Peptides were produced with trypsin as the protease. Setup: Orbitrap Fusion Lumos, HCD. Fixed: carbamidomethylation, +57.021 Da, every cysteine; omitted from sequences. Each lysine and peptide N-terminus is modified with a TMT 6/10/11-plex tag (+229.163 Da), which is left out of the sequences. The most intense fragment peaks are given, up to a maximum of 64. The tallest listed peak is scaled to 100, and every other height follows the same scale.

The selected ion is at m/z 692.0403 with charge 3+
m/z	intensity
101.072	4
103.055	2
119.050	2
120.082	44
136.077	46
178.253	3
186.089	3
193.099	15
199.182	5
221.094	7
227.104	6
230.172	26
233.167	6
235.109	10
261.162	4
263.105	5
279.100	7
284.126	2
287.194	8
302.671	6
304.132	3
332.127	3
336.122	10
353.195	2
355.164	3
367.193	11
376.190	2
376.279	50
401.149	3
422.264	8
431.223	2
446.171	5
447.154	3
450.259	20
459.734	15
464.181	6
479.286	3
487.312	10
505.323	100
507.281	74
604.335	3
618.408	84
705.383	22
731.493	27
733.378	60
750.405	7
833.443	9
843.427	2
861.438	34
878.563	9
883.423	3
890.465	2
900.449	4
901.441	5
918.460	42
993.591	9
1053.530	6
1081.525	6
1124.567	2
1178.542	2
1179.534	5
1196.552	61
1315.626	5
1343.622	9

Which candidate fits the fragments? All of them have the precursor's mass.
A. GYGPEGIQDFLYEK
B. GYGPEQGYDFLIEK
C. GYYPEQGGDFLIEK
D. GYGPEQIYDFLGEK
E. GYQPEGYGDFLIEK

The answer is B, GYGPEQGYDFLIEK.

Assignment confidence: 0.99
Peaks accounted for: immonium Q at 101.072; immonium F at 120.082; immonium Y at 136.077; int. QG at 186.089; int. YG-CO at 193.099; int. YG at 221.094; int. PE at 227.104; whole tag at 230.172; int. FL-CO at 233.167; int. DF-CO at 235.109; int. FL at 261.162; int. DF at 263.105; int. YD at 279.100; int. GPE at 284.126; b1 at 287.194; int. GYD at 336.122; int. PEQ at 355.164; int. DFL at 376.190; y1 at 376.279; a2 at 422.264; b2 at 450.259; int. QGYD at 464.181; a3 at 479.286; y2-H2O at 487.312; y2 at 505.323; b3 at 507.281; b4 at 604.335; y3 at 618.408; a5 at 705.383; y4 at 731.493; b5 at 733.378; a6 at 833.443; b6-H2O at 843.427; b6 at 861.438; y5 at 878.563; a7 at 890.465; b7-H2O at 900.449; b7-NH3 at 901.441; b7 at 918.460; y6 at 993.591; a8 at 1053.530; b8 at 1081.525; b9-H2O at 1178.542; b9-NH3 at 1179.534; b9 at 1196.552; a10 at 1315.626; b10 at 1343.622